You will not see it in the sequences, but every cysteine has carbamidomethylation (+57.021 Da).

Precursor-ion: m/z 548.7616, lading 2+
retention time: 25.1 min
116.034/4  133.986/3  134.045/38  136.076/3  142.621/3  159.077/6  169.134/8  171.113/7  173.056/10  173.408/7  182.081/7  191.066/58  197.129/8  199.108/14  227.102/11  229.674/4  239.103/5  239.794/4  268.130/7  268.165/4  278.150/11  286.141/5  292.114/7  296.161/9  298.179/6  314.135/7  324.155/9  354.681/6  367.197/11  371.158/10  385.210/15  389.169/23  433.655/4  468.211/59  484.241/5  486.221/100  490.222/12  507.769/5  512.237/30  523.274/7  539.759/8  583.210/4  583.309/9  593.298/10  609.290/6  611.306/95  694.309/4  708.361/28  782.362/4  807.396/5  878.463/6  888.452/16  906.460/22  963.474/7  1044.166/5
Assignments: 116.034 -> y1-H2O+ | 134.045 -> y1+ | 159.077 -> internal TG | 169.134 -> a2+ | 171.113 -> internal PT-CO | 173.056 -> y2-H2O+ | 191.066 -> y2+ | 197.129 -> b2+ | 199.108 -> internal PT | 227.102 -> internal PE | 268.130 -> internal PTS-H2O | 278.150 -> internal PPT-H2O | 286.141 -> internal PTS | 292.114 -> y3+ | 296.161 -> internal PPT | 298.179 -> b3+ | 314.135 -> internal SPE | 324.155 -> internal PEP | 367.197 -> b4-H2O+ | 371.158 -> y4-H2O+ | 385.210 -> b4+ | 389.169 -> y4+ | 468.211 -> y5-H2O+ | 486.221 -> y5+ | 512.237 -> internal PTSPE | 539.759 -> p-H2O++ | 583.309 -> a6+ | 593.298 -> b6-H2O+ | 609.290 -> internal PTSPEP | 611.306 -> b6+ | 694.309 -> y7-H2O+ | 708.361 -> b7+ | 878.463 -> a9+ | 888.452 -> b9-H2O+ | 906.460 -> b9+ | 963.474 -> b10+
ID: VPTSPEPPTGD, 98%
PTMs: none; Matched intensity: 87%; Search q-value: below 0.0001; Taxon: Ferrimicrobium acidiphilum; Measured neutral mass: 1095.509 Da; Termini: one end was not made by the enzyme; Residues the ladder does not order: V1-P2, P5-E6

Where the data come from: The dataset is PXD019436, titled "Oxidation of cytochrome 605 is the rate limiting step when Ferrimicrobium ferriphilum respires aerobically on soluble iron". Sampled organism(s): Ferrimicrobium acidiphilum DSM 19497. Recorded for this sample: strain: DSM 19497; material: cells. Digested with trypsin. Fragmentation by HCD; spectra measured on Orbitrap Fusion.